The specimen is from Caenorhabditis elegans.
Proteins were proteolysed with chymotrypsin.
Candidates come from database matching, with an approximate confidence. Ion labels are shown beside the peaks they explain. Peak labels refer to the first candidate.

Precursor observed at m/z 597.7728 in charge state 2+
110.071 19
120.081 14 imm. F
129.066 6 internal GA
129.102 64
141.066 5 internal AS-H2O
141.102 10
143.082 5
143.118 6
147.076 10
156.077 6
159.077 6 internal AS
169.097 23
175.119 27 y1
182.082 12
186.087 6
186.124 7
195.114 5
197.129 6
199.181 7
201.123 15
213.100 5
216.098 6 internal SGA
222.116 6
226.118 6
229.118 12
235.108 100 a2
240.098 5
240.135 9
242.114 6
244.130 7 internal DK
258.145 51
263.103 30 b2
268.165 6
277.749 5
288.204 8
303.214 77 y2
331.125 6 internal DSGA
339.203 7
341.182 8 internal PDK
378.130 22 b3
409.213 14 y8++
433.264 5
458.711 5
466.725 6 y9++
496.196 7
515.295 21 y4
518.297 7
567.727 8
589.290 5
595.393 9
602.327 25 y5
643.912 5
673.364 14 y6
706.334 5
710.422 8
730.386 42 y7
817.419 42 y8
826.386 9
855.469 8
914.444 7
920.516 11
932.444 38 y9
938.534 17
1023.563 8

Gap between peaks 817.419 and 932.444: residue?
The gap equals 115.025 and corresponds to aspartate (D), which has a residue mass of 115.027.

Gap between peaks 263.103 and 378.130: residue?
Between the peaks lies a gap of 115.027, matching aspartate (D), for which the residue mass is 115.027.

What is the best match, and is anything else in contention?
DFDSGASPDKR
Confidence: very high
Alternative assignments: none found

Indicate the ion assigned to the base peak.
It is a2 at m/z 235.108: the first 2 residues (DF), charge 1+, minus CO.

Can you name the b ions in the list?
b2 and b3.